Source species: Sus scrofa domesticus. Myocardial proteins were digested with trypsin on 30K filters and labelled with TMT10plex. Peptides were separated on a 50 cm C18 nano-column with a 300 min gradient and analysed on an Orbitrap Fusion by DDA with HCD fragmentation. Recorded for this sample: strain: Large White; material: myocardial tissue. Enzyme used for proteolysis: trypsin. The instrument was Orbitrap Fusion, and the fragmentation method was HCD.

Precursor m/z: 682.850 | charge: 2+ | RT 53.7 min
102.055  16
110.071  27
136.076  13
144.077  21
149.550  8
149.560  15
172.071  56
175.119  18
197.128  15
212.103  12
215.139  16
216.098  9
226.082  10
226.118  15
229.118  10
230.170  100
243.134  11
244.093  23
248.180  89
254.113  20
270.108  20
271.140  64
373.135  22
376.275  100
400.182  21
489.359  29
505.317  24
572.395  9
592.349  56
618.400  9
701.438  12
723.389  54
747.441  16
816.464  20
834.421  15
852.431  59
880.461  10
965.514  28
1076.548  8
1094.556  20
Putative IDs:
#1 NGVEIEMSEK[TMT6plex] | 99%
PTMs: a TMT 6/10/11-plex tag on K10; Chemical formula: C54[13C]4H98N13[15N]O21S; Monoisotopic mass: 1363.6856 Da; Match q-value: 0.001
Assignments:
230.170,tag ion
376.275,y1
271.140,b3
852.431,y5
592.349,y3
172.071,b2
723.389,y4
965.514,y6
505.317,y2
144.077,a2
400.182,b4
1094.556,y7
254.113,b3-NH3
215.139,int. EI-CO
102.055,imm. E
834.421,y5-H2O
243.134,int. EI
229.118,int. VE
1076.548,y7-H2O